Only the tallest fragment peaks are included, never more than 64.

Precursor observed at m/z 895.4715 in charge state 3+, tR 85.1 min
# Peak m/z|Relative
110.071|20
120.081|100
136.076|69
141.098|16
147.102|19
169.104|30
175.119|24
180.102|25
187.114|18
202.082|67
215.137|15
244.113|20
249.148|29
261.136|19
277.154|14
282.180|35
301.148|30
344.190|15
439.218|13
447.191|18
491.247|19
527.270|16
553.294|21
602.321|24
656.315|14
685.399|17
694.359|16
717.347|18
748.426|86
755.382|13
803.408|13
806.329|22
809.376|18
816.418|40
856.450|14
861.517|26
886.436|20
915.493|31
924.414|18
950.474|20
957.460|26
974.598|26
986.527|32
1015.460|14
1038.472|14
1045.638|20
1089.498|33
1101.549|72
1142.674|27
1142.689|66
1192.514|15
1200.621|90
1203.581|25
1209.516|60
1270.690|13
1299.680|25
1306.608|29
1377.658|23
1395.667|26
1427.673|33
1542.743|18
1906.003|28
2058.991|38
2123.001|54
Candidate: YLEFLHFSEGTAFPALLPLVYEK
Confidence: fairly confident, 90%
Alternatives: none found
Calculated mass: 2683.3938 Da; Intensity explained: 33%; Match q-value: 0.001; Precursor neutral mass: 2683.393 Da; Order taken from the database: Y1-L2, E3-H6, S8-A12, P18-V20, Y21-K23
What each peak is: y3 +YEK (439.218); y6 +PLV (748.426); y7 +L (861.517); y8 +L (974.598); y9 +A (1045.638); y10 +P (1142.689); b2 +YL (277.154); b6 (803.408); b7 +F (950.474); b12 (1395.667); b13 +F (1542.743); y4-NH3++ (261.136); b11-H2O (1306.608); b12-H2O (1377.658); int. PLVYE (602.321); immonium H (110.071); immonium F (120.081); immonium Y (136.076)

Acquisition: Proteolysis: trypsin.